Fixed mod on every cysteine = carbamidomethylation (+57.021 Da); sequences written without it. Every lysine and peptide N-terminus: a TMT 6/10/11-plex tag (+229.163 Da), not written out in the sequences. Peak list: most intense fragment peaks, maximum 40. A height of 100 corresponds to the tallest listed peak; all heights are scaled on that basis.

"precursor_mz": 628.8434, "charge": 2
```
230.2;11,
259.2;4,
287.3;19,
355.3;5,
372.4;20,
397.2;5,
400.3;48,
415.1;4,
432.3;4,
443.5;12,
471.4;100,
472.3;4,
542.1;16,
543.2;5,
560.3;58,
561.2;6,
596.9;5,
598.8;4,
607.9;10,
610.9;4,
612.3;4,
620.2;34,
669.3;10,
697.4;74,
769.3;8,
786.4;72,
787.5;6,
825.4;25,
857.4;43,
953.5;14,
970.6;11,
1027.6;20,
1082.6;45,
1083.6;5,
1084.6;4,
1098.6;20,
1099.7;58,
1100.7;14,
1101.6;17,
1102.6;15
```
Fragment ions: 259.2 a1; 287.3 b1; 372.4 a2; 400.3 b2; 415.1 y3-NH3; 432.3 y3; 443.5 a3; 471.4 b3; 472.3 b3+i; 560.3 y4; 561.2 y4+i; 620.2 p-H2O^2; 697.4 b5; 769.3 y6-NH3; 786.4 y6; 787.5 y6+i; 825.4 b6; 857.4 y7; 953.5 b7; 970.6 y8; 1082.6 b8; 1083.6 b8+i
Assignment: GLAPEQQER (secure)
Elemental formula: C50[13C]4H90N15[15N]O18
Calculated mass: 1255.6724 Da
Mass error: -0.1 ppm
Explained intensity: 73%
Backbone bonds with an ion: 7 of 8
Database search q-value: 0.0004
Taxon: Paratrimastix pyriformis
Neutral mass: 1255.672 Da

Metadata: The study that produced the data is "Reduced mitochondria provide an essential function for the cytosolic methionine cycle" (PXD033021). The sample originates from Paratrimastix pyriformis. Recorded for this sample: material: cells; tmt channels: differential centrifugation subcellular fractions (LOPIT). Proteolysis was carried out with trypsin. Fragmentation: CID; instrument: Orbitrap Fusion. The fragment scans are low resolution (about ±0.5 m/z).